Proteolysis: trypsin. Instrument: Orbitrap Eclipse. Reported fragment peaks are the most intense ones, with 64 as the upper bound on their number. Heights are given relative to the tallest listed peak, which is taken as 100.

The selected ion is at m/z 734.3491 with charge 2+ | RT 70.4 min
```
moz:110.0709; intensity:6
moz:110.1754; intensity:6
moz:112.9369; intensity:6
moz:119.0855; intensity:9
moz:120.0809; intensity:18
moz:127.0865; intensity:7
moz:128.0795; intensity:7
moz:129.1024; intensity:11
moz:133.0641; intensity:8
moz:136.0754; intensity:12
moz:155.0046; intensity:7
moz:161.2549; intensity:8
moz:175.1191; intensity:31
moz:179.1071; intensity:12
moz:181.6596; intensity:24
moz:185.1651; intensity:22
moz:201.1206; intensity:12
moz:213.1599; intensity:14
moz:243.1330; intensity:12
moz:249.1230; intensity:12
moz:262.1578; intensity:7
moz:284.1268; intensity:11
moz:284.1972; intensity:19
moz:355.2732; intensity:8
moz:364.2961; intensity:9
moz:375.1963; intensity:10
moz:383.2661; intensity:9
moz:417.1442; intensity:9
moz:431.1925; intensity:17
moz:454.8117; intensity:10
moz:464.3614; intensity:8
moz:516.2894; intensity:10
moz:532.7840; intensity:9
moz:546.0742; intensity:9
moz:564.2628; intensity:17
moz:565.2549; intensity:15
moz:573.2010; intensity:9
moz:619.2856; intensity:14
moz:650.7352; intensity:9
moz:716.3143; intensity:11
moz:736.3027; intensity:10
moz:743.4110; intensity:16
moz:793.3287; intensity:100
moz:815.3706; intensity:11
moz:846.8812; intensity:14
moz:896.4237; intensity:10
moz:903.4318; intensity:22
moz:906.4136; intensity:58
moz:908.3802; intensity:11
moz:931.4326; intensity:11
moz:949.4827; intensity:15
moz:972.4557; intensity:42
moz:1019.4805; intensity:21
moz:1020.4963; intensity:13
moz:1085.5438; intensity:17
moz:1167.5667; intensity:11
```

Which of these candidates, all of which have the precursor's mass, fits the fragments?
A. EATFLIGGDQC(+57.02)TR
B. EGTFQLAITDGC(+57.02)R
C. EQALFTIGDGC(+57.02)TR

(A)
Matched b and y ions stand at 6 for A, 1 for B and 1 for C.

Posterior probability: 0.99
Peak identities:
m/z 175.12: y1
m/z 564.26: y4
m/z 736.30: y6
m/z 793.33: y7
m/z 906.41: y8
m/z 1019.48: y9
m/z 284.13: b3-H2O
m/z 431.19: b4-H2O
m/z 284.20: int(LIG)
m/z 120.08: Imm-F